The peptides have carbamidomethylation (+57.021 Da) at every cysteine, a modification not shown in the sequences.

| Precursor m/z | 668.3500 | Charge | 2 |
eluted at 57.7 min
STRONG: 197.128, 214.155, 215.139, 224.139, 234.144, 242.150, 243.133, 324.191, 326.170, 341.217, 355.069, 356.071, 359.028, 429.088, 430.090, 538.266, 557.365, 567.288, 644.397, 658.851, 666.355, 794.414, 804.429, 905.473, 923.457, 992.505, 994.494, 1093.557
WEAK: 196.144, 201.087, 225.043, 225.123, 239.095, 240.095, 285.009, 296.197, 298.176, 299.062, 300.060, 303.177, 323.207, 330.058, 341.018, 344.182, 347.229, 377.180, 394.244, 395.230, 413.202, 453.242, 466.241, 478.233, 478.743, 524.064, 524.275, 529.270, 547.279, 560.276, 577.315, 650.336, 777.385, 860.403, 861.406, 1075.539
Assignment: QLVAEQVTYQR via the M+1 peak
Estimated probability: 0.85
Theoretical neutral mass: 1333.6990 Da; Share of listed intensity explained: 44%; Bonds covered: 8 of 10; Protein: DNA replication licensing factor MCM2 (MCM2, P49736); Position in protein: 838-848; Taxon: Homo sapiens; Precursor neutral mass: 1334.685 Da (M+1 peak); Order taken from the database: Q1-L2, Q10-R11
Fragment assignments: 303.177 -> y2 +QR, 466.241 -> y3 +Y, 567.288 -> y4 +T, 666.355 -> y5 +V, 794.414 -> y6 +Q, 923.457 -> y7 +E, 994.494 -> y8 +A, 1093.557 -> y9 +V, 547.279 -> y9(2+), 242.150 -> b2 +QL, 341.217 -> b3 +V, 777.385 -> y6-17, 224.139 -> b2-18, 225.123 -> b2-17, 323.207 -> b3-18, 324.191 -> b3-17, 394.244 -> b4-18, 395.230 -> b4-17, 524.275 -> b5-17, 214.155 -> a2, 658.851 -> parent-18(2+), 201.087 -> AE internal
Probable second peptide in the scan: ELTSTCSPIISK [z=2] - 234.144 -> y2, 243.133 -> b2, 344.182 -> b3, 347.229 -> y3, 557.365 -> y5, 644.397 -> y6, 804.429 -> y7, 905.473 -> y8, 992.505 -> y9

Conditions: Source organism: Homo sapiens. Experimental condition: material: cell lysate tryptic digest; method: 1D RP UHPLC-MS/MS, 180 min gradient. Digestion: trypsin. For these spectra the fragmentation method was HCD.